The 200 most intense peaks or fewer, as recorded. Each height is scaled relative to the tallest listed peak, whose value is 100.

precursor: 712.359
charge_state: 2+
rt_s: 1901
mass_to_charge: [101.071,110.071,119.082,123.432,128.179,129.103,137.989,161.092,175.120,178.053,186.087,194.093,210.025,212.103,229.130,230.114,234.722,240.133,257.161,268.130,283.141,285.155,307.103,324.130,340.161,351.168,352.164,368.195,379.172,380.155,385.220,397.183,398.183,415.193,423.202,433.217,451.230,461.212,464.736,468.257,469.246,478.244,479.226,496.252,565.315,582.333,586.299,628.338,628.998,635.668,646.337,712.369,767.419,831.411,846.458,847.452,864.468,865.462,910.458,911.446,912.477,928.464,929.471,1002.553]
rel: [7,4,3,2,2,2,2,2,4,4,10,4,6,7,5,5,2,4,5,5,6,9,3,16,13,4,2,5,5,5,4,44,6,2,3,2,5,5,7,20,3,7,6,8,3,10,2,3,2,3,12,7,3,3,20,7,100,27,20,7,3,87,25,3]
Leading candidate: no reliable match
Observed mass: 1422.703 Da

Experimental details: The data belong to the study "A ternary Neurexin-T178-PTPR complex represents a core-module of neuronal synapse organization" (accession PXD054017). Organisms in this study: Mus musculus and Rattus norvegicus. Proteins were digested with trypsin.